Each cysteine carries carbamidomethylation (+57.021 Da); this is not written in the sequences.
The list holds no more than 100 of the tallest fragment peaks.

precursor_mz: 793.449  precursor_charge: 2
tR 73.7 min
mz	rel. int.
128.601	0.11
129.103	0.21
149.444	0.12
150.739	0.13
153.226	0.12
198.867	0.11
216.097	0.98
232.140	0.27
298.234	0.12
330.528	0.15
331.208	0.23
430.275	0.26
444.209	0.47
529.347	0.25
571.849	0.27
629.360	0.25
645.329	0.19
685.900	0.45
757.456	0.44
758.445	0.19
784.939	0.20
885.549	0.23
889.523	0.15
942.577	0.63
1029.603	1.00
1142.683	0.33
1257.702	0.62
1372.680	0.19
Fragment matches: 1029.603: y10; 216.097: b2; 942.577: y9; 1257.702: y12; 444.209: b4; 685.900: y13++; 757.456: y7; 1142.683: y11; 232.140: y2; 571.849: y11++; 430.275: y4; 529.347: y5; 629.360: y12++; 331.208: y3; 885.549: y8; 784.939: precursor-NH3++
Sequence: TNIDLSGKEVVVVGR
Probability correct: 0.99
Modifications: none
Chemical formula: C68H120N20O23
Backbone bonds with an ion: 11 of 14
Source protein: Bifunctional protein FolD (folD, A0ABN3ZBN6)
Observed mass: 1584.883 Da

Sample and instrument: Organism: Bacillus atrophaeus ATCC 9372. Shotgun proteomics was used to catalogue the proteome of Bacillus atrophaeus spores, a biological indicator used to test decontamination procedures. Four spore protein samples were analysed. Conditions of this sample: strain: ATCC 9372; material: spores; extract: SDS-PAGE single band, trypsin digest. Proteolysis was carried out with trypsin. The experiment used Q Exactive HF as its mass spectrometer.